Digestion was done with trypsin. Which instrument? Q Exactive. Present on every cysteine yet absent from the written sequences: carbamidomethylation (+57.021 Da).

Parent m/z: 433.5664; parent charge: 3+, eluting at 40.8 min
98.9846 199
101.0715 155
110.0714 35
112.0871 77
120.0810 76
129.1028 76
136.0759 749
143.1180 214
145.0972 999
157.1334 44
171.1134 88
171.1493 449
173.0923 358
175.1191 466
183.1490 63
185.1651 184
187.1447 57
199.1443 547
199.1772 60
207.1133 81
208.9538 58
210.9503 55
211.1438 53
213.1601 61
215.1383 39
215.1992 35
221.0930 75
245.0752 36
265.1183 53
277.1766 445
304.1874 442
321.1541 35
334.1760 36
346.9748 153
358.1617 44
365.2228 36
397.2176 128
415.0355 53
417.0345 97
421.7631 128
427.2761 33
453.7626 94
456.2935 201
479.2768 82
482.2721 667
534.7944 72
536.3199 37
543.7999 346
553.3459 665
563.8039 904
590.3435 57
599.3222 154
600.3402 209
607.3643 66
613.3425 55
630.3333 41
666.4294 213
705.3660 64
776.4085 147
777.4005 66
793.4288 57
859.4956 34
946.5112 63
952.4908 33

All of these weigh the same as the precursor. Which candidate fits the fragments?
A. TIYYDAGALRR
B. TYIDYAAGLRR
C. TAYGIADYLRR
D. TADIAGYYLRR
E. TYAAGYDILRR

Candidate C: TAYGIADYLRR. Matched b and y ion counts: 3 for A, 3 for B, 10 for C, 6 for D and 4 for E.

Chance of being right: 99%
Assigned peaks:
m/z 145.0972: a2
m/z 563.8039: y9++
m/z 136.0759: Y immonium
m/z 482.2721: y8++
m/z 175.1191: y1
m/z 304.1874: y4++
m/z 173.0923: b2
m/z 143.1180: int(GI-CO)
m/z 599.3222: y10++
m/z 776.4085: y6-NH3
m/z 397.2176: y6++
m/z 453.7626: y7++
m/z 171.1134: int(GI)
m/z 112.0871: R-NH3 immonium
m/z 221.0930: int(YG)
m/z 607.3643: y4
m/z 705.3660: y5-NH3
m/z 946.5112: y8-NH3
m/z 590.3435: y4-NH3
m/z 793.4288: y6
m/z 334.1760: int(YGI)
m/z 427.2761: y3-NH3